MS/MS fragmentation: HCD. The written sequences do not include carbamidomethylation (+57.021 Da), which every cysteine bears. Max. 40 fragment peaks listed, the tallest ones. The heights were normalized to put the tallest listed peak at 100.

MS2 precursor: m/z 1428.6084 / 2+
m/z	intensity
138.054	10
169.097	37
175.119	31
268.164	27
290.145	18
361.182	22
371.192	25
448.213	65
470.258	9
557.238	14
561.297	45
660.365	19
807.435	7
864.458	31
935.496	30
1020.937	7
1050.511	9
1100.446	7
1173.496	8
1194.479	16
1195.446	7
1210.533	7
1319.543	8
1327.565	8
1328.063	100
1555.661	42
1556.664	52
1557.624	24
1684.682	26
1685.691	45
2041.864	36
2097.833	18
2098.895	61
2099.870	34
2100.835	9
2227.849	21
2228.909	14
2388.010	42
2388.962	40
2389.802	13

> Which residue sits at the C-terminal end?
The residue is arginine (R).

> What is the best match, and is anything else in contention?
TTPAVCEGPCVEGCQCDAGFVLSADR
How sure: near certain, 99%
Close rivals: none in contention

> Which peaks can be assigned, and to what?
448.213 is y4; 1556.664 is y14 isotope; 561.297 is y5; 1685.691 is y15 isotope; 1555.661 is y14; 175.119 is y1; 864.458 is y8; 935.496 is y9; 268.164 is internal-PAV; 1684.682 is y15; 371.192 is b4; 361.182 is y3; 660.365 is y6; 290.145 is y2; 557.238 is internal-PAVCE; 470.258 is b5; 1050.511 is y10; 1327.565 is y24^2; 1210.533 is y11; 1020.937 is y18^2; 807.435 is y7